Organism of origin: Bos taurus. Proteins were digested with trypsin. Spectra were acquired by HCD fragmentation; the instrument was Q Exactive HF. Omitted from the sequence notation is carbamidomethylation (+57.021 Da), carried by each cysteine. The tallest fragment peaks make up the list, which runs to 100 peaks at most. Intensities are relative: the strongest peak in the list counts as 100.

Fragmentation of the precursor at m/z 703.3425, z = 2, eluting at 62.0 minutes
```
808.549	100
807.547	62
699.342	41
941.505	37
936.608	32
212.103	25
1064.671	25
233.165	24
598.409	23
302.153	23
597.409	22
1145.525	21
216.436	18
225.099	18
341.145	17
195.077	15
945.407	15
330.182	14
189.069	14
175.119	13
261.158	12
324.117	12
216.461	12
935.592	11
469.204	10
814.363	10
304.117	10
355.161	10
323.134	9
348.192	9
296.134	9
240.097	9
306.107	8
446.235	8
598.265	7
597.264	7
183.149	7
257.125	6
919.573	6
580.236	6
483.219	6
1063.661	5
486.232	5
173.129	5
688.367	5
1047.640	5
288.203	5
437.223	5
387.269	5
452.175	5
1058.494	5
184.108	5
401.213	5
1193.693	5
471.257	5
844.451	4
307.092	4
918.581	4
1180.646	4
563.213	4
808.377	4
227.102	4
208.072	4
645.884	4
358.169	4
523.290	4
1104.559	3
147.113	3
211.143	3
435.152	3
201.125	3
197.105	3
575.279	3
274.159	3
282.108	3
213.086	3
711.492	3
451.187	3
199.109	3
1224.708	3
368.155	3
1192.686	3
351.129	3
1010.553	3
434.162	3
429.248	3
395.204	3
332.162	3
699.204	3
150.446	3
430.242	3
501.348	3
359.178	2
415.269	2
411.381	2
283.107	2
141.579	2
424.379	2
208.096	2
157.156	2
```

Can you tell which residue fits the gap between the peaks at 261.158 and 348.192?
Difference 87.034, in line with serine (S) (residue mass 87.032).

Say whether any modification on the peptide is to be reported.
No.

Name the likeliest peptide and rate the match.
LFSLMDPNSPER (99%)

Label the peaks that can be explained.
y1 at 175.119 | a2 at 233.165 | b2 at 261.158 | b3-H2O at 330.182 | b3 at 348.192 | y3 at 401.213 | y6 at 699.342 | y7 at 814.363 | y8 at 945.407 | y9 at 1058.494 | y10 at 1145.525
Probable second peptide in the scan: NPEQQPIPLVLR/2 at m/z 702.40, with b2 at 212.103 | y2 at 288.203 | b3 at 341.145 | y3 at 387.269 | b4 at 469.204 | b5 at 597.264 | y5 at 597.409 | y7 at 807.547 | y9 at 1063.661